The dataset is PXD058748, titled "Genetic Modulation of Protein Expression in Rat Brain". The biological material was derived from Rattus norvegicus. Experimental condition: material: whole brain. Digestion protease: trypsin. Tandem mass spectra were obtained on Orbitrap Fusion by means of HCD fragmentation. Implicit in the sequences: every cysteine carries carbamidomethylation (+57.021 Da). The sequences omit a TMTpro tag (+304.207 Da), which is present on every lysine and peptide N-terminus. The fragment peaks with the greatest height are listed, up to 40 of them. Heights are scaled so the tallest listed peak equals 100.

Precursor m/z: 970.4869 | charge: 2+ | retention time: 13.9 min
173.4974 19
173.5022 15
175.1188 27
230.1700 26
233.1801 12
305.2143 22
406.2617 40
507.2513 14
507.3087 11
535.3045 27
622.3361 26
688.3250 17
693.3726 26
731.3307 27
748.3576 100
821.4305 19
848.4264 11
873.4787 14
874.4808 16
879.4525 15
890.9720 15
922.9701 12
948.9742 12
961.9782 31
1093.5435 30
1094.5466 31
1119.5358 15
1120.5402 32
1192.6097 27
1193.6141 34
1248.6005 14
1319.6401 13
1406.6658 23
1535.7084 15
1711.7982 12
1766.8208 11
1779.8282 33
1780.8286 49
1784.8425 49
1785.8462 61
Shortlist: {"TESAQGSQVPGSSGSTR": "99%"}
Calculated monoisotopic mass: 1938.9568 Da | Intensity explained: 50% | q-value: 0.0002 | From protein: Inactive tyrosine-protein kinase PEAK1 (Peak1, D4A563) | Residues: 741-757
Peaks accounted for: 175.12: y1, 305.21: cleaved tag, 406.26: b1, 507.25: y5, 507.31: a2, 535.30: b2, 622.34: b3, 693.37: b4, 731.33: y8-NH3, 748.36: y8, 821.43: b5, 961.98: p-NH3^2, 1093.54: b8, 1094.55: b8 isotope, 1119.54: y12, 1192.61: b9, 1193.61: b9 isotope